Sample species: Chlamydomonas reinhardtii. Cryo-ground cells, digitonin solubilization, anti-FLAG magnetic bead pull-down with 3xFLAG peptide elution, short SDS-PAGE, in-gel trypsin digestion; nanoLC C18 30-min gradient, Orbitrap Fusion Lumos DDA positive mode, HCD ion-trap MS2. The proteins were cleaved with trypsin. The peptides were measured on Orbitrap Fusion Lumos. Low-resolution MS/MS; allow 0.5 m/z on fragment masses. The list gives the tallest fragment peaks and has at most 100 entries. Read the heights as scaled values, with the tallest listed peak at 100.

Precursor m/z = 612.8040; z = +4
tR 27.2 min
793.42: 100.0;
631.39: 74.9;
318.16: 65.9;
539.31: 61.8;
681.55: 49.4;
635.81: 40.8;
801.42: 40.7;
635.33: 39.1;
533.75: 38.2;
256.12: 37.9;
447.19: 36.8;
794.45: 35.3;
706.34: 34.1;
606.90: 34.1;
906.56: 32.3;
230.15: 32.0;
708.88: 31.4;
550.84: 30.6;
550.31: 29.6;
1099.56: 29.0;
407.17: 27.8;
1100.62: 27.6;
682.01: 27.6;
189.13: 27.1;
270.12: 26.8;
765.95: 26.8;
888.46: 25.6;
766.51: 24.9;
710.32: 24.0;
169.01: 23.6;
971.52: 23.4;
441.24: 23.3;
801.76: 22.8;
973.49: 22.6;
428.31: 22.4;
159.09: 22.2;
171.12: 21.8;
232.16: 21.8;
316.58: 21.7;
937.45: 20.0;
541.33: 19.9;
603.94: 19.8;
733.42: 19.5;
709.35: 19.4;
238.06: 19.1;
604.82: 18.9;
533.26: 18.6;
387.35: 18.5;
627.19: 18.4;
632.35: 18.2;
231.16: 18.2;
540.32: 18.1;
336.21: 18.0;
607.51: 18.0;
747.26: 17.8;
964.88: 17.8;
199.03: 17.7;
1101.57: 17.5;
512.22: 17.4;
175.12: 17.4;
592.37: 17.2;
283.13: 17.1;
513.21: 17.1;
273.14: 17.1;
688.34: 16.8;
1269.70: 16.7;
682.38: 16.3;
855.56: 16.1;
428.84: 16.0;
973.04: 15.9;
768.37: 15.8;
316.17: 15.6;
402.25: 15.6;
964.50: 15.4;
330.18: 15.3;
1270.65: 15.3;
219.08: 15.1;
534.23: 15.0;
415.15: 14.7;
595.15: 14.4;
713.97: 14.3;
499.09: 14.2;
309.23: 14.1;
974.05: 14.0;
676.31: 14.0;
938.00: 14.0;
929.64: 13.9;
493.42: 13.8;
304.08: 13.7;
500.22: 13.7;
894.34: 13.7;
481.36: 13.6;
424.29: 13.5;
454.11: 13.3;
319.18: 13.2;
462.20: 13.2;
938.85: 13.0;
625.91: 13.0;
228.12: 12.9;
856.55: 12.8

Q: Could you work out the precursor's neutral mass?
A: It is 2447.187 Da, since (m/z − 1.00728) × 4 gives that value.

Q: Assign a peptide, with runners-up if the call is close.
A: STFAPASANANFGIEDSTKHAVGR
Assignment confidence: 99%
Alternative assignments: -

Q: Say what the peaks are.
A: b2-H2O 171.12; y1 175.12; b2 189.13; y2 232.16; b3-H2O 318.16; b3 336.21; y4 402.25; b4 407.17; y5 539.31; y5 iso1 540.32; y11 2+ 606.90; y12 2+ 635.81; y20 3+ 681.55; y13 2+ 708.88; b8 733.42; y14 2+ 765.95; y7 768.37; y15 2+ 801.42; y8 855.56; y18 2+ 937.45; y19 2+ 973.04; y10 1099.56; y12 1269.70; y12 iso1 1270.65